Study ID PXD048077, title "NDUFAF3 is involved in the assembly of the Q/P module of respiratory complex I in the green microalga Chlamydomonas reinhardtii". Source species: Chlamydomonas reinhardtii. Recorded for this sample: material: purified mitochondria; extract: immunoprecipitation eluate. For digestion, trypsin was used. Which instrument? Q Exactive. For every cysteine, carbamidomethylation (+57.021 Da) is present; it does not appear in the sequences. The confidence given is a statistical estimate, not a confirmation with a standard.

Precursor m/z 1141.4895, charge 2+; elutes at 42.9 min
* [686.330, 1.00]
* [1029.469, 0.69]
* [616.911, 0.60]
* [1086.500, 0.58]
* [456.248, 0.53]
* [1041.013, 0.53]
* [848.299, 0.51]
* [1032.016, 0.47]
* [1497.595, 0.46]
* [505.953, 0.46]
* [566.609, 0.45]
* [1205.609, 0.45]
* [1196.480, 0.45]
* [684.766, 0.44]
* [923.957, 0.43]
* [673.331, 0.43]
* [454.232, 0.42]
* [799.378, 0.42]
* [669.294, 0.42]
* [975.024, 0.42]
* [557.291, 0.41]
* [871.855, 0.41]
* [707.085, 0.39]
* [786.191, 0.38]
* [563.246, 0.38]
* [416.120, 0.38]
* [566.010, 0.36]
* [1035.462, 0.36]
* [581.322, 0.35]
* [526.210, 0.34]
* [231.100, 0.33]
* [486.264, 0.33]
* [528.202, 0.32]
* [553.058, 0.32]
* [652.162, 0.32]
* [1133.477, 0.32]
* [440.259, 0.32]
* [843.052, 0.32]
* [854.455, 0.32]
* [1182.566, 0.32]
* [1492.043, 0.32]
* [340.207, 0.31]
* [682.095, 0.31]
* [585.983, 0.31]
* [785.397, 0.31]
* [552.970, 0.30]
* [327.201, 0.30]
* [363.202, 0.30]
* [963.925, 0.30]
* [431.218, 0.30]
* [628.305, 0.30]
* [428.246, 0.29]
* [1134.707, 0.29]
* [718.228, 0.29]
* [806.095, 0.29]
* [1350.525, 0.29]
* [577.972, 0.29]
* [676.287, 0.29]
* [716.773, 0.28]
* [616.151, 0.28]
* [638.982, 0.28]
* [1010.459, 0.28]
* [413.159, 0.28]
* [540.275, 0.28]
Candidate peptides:
* ALAAETEVEDGPNDEGEMFTR(cit), possible, 50%
Observed mass: 2280.964 Da
Ions assigned:
* [686.330, 1.00] b7
* [1029.469, 0.69] b10
* [616.911, 0.60] ?
* [1086.500, 0.58] b11
* [456.248, 0.53] b5
* [1041.013, 0.53] ?
* [848.299, 0.51] ?
* [1032.016, 0.47] ?
* [1497.595, 0.46] y13
* [505.953, 0.46] ?
* [566.609, 0.45] ?
* [1205.609, 0.45] ?
* [1196.480, 0.45] y10
* [684.766, 0.44] y12²⁺
* [923.957, 0.43] ?
* [673.331, 0.43] ?
* [454.232, 0.42] ?
* [799.378, 0.42] ?
* [669.294, 0.42] ?
* [975.024, 0.42] ?
* [557.291, 0.41] b6
* [871.855, 0.41] ?
* [707.085, 0.39] ?
* [786.191, 0.38] ?
* [563.246, 0.38] ?
* [416.120, 0.38] ?
* [566.010, 0.36] ?
* [1035.462, 0.36] ?
* [581.322, 0.35] ?
* [526.210, 0.34] ?
* [231.100, 0.33] ?
* [486.264, 0.33] ?
* [528.202, 0.32] ?
* [553.058, 0.32] ?
* [652.162, 0.32] ?
* [1133.477, 0.32] ?
* [440.259, 0.32] ?
* [843.052, 0.32] ?
* [854.455, 0.32] ?
* [1182.566, 0.32] ?
* [1492.043, 0.32] ?
* [340.207, 0.31] ?
* [682.095, 0.31] ?
* [585.983, 0.31] ?
* [785.397, 0.31] b8
* [552.970, 0.30] ?
* [327.201, 0.30] b4
* [363.202, 0.30] ?
* [963.925, 0.30] ?
* [431.218, 0.30] ?
* [628.305, 0.30] ?
* [428.246, 0.29] a5
* [1134.707, 0.29] ?
* [718.228, 0.29] ?
* [806.095, 0.29] ?
* [1350.525, 0.29] y12-H2O
* [577.972, 0.29] ?
* [676.287, 0.29] ?
* [716.773, 0.28] ?
* [616.151, 0.28] ?
* [638.982, 0.28] ?
* [1010.459, 0.28] ?
* [413.159, 0.28] ?
* [540.275, 0.28] ?